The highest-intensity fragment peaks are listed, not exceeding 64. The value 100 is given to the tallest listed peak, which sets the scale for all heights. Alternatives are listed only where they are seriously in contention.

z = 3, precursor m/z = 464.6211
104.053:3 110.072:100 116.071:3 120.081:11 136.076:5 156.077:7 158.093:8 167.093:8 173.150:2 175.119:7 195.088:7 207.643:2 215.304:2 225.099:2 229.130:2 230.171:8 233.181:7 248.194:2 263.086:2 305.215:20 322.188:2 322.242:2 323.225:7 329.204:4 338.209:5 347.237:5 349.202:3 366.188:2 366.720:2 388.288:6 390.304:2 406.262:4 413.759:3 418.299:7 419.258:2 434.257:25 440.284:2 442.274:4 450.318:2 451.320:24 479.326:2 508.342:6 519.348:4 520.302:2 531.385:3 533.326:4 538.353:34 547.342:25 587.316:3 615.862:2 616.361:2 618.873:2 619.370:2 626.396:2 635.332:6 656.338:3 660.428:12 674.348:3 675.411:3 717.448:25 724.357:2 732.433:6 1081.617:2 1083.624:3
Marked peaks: 451.320 y1 +K[TMTpro], 538.353 y2 +S, 675.411 y3 +H, 338.209 y3++, 732.433 y4 +G, 366.720 y4++, 434.257 b1 +[TMTpro]-E, 547.342 b2 +L, 660.428 b3 +L, 717.448 b4 +G, 329.204 y3-H2O++, 406.262 a1, 519.348 a2, 167.093 internal-GH-CO, 195.088 internal-GH, 225.099 internal-HS, 110.072 imm H, 305.215 intact tag
Peptide candidates:
1) [TMTpro]-ELLGHSK[TMTpro]	very strong
Mods: a TMTpro tag on the N-terminus and a TMTpro tag on K7; Theoretical neutral mass: 1390.8429 Da; Precursor error: -1.1 ppm; Explained intensity: 65%; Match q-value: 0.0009; From protein: Elongation factor Tu, mitochondrial (TUFM, P49411); Location: 294-300; Peptide ends: one end was not made by the enzyme; Order not fixed by the main ion series: none

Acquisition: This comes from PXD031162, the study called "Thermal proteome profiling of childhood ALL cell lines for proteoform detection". Organism of origin: Homo sapiens. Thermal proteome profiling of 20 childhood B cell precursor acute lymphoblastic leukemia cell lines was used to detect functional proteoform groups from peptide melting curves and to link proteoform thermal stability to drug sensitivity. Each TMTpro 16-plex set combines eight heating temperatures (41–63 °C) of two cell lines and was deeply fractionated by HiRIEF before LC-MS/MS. Proteins were subjected to digestion with trypsin. Fragment spectra were generated by HCD and measured on Q Exactive HF.